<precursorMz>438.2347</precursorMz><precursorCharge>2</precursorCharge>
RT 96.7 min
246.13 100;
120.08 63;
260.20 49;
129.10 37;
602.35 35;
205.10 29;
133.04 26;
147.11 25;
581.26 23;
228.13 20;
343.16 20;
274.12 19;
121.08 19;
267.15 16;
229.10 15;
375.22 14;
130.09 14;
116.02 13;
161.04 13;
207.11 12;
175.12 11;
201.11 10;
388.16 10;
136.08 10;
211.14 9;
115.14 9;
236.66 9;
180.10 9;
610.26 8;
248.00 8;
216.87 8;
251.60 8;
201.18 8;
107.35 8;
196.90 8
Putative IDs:
1. C[Carbamidomethyl]INLDLK	secure
PTMs: carbamidomethylation on C1
Molecular formula: C37H66N10O12S
Error: -3.9 ppm
Cleavages seen: 5 of 6
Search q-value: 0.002
Measured neutral mass: 874.455 Da
Termini: one end was not made by the enzyme
Fragment matches: 147.11 (y1 +K) | 260.20 (y2 +L) | 375.22 (y3 +D) | 602.35 (y5 +NL) | 274.12 (b2 +C[Carbamidomethyl]I) | 388.16 (b3 +N) | 129.10 (y1-H2O) | 130.09 (y1-NH3) | 133.04 (a1) | 246.13 (a2) | 228.13 (internal-IN) | 343.16 (internal-NLD)

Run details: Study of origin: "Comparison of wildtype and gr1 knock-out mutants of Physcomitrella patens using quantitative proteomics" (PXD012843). This sample is of Physcomitrium patens origin. The sample: material: protonema; treatment: low light; mixed genotypes: wild type background (plastid roGFP2 sensor line) and gr1 knockout. Digestion was done with trypsin. MS/MS on Q Exactive, fragmentation by HCD.